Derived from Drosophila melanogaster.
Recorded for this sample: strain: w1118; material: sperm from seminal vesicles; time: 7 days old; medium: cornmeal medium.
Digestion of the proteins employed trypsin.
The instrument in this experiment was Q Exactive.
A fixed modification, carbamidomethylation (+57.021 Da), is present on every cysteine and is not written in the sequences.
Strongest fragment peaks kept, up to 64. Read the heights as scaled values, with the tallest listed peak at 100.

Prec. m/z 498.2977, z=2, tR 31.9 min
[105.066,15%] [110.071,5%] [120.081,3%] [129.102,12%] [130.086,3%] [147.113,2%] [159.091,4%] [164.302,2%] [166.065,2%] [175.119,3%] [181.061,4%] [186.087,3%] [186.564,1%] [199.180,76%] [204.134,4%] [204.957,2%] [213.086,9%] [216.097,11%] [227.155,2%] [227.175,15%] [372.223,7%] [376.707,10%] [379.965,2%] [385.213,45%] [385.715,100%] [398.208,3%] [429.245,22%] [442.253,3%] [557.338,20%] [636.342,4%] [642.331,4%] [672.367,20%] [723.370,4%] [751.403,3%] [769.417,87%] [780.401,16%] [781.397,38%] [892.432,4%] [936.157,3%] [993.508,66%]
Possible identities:
  IIPDKGPAGK, confident, 99%
PTMs: none; Precursor error: -0.3 ppm; Explained intensity: 51%; Backbone bonds with an ion: 7 of 9; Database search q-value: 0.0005; Order not fixed by the main ion series: P7-A8
Interpreted peaks:
y1-H2O: 129.102
y1-NH3: 130.086
y1: 147.113
a2: 199.180
y2: 204.134
internal-PD: 213.086
b2: 227.175
y4: 372.223
y8^2: 385.213
y5: 429.245
y6: 557.338
y7: 672.367
y8-H2O: 751.403
y8: 769.417